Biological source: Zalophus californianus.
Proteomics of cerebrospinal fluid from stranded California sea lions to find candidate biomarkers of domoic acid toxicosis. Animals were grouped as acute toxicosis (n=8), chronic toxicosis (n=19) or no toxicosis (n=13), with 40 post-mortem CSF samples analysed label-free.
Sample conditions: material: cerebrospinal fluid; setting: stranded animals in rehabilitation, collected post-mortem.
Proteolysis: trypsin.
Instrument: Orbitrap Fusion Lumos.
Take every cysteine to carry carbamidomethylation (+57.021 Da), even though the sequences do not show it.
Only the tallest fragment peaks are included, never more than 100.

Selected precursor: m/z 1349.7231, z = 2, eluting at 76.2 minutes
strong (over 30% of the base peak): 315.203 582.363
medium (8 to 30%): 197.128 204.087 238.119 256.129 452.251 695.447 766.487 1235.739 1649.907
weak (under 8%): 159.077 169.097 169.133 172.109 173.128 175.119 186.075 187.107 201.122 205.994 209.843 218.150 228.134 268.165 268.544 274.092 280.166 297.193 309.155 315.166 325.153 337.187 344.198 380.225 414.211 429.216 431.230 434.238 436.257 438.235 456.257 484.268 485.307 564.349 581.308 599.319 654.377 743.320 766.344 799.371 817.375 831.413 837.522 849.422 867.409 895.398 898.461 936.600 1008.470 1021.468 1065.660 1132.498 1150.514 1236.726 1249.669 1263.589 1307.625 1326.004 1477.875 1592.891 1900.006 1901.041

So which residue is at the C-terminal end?
K, lysine.

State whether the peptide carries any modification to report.
None to report.

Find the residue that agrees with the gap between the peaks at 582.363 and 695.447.
Spacing 113.084 -> leucine or isoleucine (L/I), residue mass 113.084.

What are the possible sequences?
1) SLPGTPVFSYGDEIGLEVAALPGLPAK (prob. 99%)

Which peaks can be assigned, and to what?
y6 at 582.363; y3 at 315.203; internal PGT at 256.129; y7 at 695.447; internal PGTPV at 452.251; y13 at 1235.739; y17 at 1649.907; internal PV at 197.128; internal PGT-H2O at 238.119; y8 at 766.487; internal PVF at 344.198; internal PV-CO at 169.133; y9 at 837.522; internal LPG at 268.165; y3-H2O at 297.193; y10 at 936.600; y19 at 1900.006; internal PGTPVF at 599.319; y15 at 1477.875; b5-H2O at 438.235; internal PA at 169.097; b3-H2O at 280.166; y25++ at 1249.669; internal PGLPA at 436.257; y16 at 1592.891; a2 at 173.128; y2 at 218.150; b4-H2O at 337.187; y5 at 485.307; b2 at 201.122; internal PVFS at 431.230; internal GT at 159.077

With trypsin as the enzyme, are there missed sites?
The peptide contains none.

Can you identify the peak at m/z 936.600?
m/z 936.600 is due to y10, that is, the last 10 residues (VAALPGLPAK), charge 1+.